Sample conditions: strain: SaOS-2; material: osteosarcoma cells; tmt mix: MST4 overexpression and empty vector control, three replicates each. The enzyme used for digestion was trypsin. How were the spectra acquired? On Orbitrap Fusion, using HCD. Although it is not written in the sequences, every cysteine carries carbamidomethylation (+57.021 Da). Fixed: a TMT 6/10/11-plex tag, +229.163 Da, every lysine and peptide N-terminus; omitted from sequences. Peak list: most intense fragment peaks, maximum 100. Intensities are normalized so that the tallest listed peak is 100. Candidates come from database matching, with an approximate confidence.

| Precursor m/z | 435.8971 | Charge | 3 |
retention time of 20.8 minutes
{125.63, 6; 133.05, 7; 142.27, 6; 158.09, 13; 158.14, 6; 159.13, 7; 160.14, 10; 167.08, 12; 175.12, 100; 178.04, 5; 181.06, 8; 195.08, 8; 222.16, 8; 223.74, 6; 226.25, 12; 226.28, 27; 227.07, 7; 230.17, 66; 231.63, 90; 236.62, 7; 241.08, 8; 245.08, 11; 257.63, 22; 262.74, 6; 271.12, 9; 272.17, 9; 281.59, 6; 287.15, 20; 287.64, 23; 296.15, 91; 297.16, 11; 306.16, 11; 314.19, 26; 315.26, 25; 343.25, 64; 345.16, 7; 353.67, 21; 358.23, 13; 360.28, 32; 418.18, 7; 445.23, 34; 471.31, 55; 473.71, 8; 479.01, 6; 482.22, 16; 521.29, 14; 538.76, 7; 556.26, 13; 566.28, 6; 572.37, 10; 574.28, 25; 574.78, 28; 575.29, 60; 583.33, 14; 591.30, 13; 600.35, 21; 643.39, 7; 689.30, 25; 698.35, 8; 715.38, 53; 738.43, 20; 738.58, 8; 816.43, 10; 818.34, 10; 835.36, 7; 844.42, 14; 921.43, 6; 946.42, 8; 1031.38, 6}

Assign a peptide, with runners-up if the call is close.
LQEDEMRR (confident)

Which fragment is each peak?
158.09  y(1)-17
175.12  y(1)
227.07  ED-18 internal
230.17  intact tag
231.63  y(3)^2+
245.08  ED internal
287.15  y(4)-18^2+
287.64  y(4)-17^2+
296.15  y(4)^2+
314.19  y(2)-17
315.26  a(1)
343.25  b(1)
353.67  y(5)^2+
445.23  y(3)-17
471.31  b(2)
473.71  y(7)-17^2+
482.22  y(7)^2+
566.28  b(7)^2+
574.28  y(4)-17
583.33  b(3)-17
591.30  y(4)
600.35  b(3)
689.30  y(5)-17
698.35  b(4)-17
715.38  b(4)
816.43  a(5)
818.34  y(6)-17
835.36  y(6)
844.42  b(5)

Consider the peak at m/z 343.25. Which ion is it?
The peak at m/z 343.25 belongs to b(1), i.e. the first residue (L), charge 1+.